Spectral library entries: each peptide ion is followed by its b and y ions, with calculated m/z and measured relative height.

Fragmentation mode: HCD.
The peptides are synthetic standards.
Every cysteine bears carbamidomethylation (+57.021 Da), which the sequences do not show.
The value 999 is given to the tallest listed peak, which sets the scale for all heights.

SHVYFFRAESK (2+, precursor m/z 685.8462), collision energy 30
147.113, 40 [y1]
225.098, 999 [b2]
234.145, 100 [y2]
324.167, 529 [b3]
434.225, 20 [y4]
487.230, 70 [b4]
569.277, 30 [b9^2+]
573.801, 20 [y9^2+]
590.326, 30 [y5]
612.793, 30 [b10^2+]
634.298, 10 [b5]
642.330, 110 [y10^2+]
737.394, 100 [y6]
884.462, 200 [y7]
937.468, 10 [b7]
1047.526, 759 [y8]
1137.548, 90 [b9]
1146.594, 559 [y9]

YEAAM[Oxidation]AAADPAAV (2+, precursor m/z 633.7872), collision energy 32
118.086, 280 [y1]
189.123, 559 [y2]
260.160, 30 [y3]
293.113, 290 [b2]
357.213, 300 [y4]
364.150, 140 [b3]
435.187, 110 [b4]
582.223, 170 [b5]
653.260, 260 [b6]
685.352, 30 [y8]
724.297, 270 [b7]
795.334, 170 [b8]
910.361, 999 [b9]
1007.414, 40 [b10]
1078.451, 80 [b11]

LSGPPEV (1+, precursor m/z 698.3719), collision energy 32
258.145, 30 [b3]
344.182, 310 [y3]
355.198, 80 [b4]
441.234, 999 [y4]
452.250, 40 [b5]
498.256, 300 [y5]
581.293, 70 [b6]
585.288, 40 [y6]

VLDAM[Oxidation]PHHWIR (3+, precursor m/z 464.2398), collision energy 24
175.119, 30 [y1]
213.160, 120 [b2]
328.187, 20 [b3]
423.230, 40 [y6^2+]
474.282, 10 [y3]
496.748, 30 [y7^2+]
532.266, 120 [y8^2+]
589.780, 999 [y9^2+]
611.341, 20 [y4]
646.322, 420 [y10^2+]
845.453, 50 [y6]